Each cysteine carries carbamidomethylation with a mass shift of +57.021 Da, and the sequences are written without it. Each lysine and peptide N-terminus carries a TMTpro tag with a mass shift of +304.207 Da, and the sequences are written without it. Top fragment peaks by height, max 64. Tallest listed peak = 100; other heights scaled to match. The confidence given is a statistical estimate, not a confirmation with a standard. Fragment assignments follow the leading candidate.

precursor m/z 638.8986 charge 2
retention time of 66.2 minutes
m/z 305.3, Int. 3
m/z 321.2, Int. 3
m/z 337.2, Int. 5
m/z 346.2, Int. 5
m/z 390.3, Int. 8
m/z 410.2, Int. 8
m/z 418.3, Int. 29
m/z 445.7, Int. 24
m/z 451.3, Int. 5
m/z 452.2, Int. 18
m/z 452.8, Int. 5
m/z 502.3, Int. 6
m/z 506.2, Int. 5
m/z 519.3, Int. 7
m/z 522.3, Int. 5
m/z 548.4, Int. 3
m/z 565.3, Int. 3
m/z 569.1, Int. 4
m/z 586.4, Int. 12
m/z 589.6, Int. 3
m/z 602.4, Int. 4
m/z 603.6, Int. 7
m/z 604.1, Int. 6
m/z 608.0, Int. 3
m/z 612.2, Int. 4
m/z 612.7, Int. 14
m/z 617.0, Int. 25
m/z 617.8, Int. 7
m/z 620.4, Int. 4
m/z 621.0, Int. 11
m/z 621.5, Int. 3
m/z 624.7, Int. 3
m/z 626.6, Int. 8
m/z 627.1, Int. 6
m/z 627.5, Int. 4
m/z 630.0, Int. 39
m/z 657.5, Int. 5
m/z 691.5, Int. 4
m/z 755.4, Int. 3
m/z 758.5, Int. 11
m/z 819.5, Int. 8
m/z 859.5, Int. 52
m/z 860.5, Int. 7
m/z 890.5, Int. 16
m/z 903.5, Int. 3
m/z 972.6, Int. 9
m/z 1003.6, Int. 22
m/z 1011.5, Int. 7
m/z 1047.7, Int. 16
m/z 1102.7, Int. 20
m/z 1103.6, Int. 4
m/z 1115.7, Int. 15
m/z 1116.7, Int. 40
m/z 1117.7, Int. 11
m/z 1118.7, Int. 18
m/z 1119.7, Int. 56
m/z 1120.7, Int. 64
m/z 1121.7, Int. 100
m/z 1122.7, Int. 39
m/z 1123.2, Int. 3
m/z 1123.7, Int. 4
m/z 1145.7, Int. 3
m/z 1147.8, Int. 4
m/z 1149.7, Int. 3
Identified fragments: {"y5": 586.4, "y6": 657.5, "y7": 758.5, "y8": 859.5, "b1": 418.3, "b2": 519.3, "b3": 620.4, "b4": 691.5, "b5": 819.5, "b6": 890.5, "b7": 1003.6, "b8": 1102.7, "b3-18": 602.4, "a1": 390.3, "p-18(2+)": 630.0, "y8 iso1": 860.5, "b8 iso1": 1103.6}
Potential peptides:
* LTTAQALVR	99%
Mods: only the fixed ones; Chemical formula: C50[13C]7H102N14[15N]2O16; Monoisotopic mass: 1275.7835 Da; Cleavages seen: 8 of 8; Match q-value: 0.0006; Species: Streptomyces formicae

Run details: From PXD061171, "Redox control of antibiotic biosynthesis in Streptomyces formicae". The sample was taken from Streptomyces formicae. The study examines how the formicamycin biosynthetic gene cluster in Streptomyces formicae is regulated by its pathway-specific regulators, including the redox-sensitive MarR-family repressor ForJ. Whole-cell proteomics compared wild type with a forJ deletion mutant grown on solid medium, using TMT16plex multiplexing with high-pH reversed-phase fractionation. Conditions of this sample: material: whole-cell biomass; medium: SFM agar; time: 5 days growth. The protease here was trypsin. MS2 spectra: CID, acquired on Orbitrap Eclipse. Expect fragment mass errors of up to 0.5 m/z.